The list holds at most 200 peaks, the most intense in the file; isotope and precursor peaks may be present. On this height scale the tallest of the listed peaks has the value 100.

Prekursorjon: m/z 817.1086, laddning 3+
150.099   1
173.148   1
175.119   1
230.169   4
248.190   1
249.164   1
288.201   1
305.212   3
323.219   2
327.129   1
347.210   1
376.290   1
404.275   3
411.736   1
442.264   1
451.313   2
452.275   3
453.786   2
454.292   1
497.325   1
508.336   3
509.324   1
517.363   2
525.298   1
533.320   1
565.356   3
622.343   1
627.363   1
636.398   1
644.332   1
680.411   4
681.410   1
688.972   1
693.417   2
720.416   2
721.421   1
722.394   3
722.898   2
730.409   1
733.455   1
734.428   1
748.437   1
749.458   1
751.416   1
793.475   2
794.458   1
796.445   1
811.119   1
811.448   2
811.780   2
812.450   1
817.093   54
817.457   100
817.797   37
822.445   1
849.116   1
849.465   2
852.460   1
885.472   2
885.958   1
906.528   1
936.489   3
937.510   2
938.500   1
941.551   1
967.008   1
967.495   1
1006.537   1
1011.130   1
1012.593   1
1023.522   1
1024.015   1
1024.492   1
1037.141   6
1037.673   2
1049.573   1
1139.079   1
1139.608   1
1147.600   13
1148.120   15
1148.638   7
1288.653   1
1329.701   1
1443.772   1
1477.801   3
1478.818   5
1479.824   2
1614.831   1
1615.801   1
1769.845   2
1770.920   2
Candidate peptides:
1. [TMTpro]-VLYPNDNFFEGK[TMTpro]ELR 0.90
Elemental formula: C101[13C]14H175N23[15N]4O31; Theoretical neutral mass: 2448.3298 Da; Precursor error: -10.6 ppm; Intensity explained: 9%; Cleavages seen: 7 of 14; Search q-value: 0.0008; Measured neutral mass: 2448.304 Da; Residues whose order the peaks leave open: P4-D6, N7-E10, G11-E13
What each peak is: 175.12 (y1), 288.20 (y2), 305.21 (whole tag), 376.29 (a1), 404.28 (b1), 453.79 (y5++), 454.29 (y5++ isotope), 517.36 (b2), 722.39 (y9++), 722.90 (y9++ isotope), 811.12 (prec-H2O+++), 811.45 (prec-NH3+++), 811.78 (prec-NH3+++ isotope), 885.47 (y12++), 967.01 (y13++), 1006.54 (b6), 1023.52 (y14++), 1024.02 (y14++ isotope), 1443.77 (y9)

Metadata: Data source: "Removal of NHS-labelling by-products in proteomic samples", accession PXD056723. Species in the dataset: Homo sapiens and Bos taurus. Experimental condition: strain: Expi293; material: cell line tryptic peptides; treatment: Tris quench. The digesting enzyme was trypsin. Data were collected with HCD fragmentation on Orbitrap Ascend.